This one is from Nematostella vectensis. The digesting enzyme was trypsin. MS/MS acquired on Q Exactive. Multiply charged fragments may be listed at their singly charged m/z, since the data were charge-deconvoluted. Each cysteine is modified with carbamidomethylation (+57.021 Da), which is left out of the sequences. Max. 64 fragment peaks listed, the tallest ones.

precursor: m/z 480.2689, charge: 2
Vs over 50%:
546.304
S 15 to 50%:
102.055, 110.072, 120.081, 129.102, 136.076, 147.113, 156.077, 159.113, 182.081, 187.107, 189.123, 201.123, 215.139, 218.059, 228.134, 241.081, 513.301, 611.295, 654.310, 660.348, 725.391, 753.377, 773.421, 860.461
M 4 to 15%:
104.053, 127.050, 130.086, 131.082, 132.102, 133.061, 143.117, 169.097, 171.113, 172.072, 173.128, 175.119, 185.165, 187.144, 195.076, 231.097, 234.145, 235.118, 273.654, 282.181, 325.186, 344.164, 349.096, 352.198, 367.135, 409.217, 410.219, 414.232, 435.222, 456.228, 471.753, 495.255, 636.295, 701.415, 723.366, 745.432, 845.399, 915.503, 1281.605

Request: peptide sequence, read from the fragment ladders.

Neutral precursor mass: 958.523 Da, from m/z 480.2689 at charge 2+.

y ladder as read from the C-terminus, with water plus a proton (19.018) as the base:
y2 215.139: +196.121 = perhaps P + V (order unknown)
y3 352.198: +137.059 = H
y5 546.304: +194.106 = a gap consistent with P + P
y6 660.348: +114.044 = N
y7 773.421: +113.073 = L/I
y8 860.461: +87.040 = S
Intact peptide (MH+) less the final y ion: 99.07 = V

b ions: N-terminus first, starting mass one proton (1.007):
b2 187.107: +186.100 = perhaps S + V (order unknown)
b4 414.232: +227.125 = perhaps A + R, or L/I + N, or Q + V (order unknown)

Reading, N- to C-terminus: VSLN<194.106>H<196.121> (unresolved stretches are given as masses). Each L may be isoleucine.

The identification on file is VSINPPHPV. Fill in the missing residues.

PP weighs 194.106, for the gap of 194.106.
PV weighs 196.121, for the gap of 196.121.
Its calculated mass is 958.524 Da, and the precursor gives 958.523.

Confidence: almost certain
Matched peaks: y2 at 215.139 | y3 at 352.198 | y5 at 546.304 | y5(2+) at 273.654 | y6 at 660.348 | y7 at 773.421 | y8 at 860.461 | b2 at 187.107 | b4 at 414.232 | b2-H2O at 169.097 | b3-H2O at 282.181 | a2 at 159.113 | prec-NH3(2+) at 471.753 | int INP at 325.186 | imm. H at 110.072